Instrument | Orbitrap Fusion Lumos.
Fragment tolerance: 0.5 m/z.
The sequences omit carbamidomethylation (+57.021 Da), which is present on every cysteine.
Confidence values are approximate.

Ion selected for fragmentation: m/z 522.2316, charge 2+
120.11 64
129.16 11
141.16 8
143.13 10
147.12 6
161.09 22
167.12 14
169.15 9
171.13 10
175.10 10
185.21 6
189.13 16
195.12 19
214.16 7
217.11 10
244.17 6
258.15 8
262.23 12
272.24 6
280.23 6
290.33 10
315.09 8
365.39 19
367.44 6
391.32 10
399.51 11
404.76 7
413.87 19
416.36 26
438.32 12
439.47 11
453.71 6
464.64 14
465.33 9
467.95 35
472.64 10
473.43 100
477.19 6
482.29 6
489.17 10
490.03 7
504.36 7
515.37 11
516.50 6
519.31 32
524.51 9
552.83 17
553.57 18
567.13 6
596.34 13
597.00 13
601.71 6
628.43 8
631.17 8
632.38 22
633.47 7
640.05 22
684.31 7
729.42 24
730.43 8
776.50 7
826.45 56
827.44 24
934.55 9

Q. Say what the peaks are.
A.
175.10  y1
262.23  y2
391.32  y3
519.31  y4
632.38  y5
729.42  y6
365.39  y6++
315.09  b2
244.17  y2-H2O
217.11  b2-H3PO4
684.31  b6-H3PO4
473.43  parent-H3PO4++
633.47  y5 iso1
730.43  y6 iso1

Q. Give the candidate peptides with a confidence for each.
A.
* FS(ph)PIQESR [near certain]

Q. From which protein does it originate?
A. Protein piccolo (PCLO, Q9Y6V0), residues 4203 to 4210.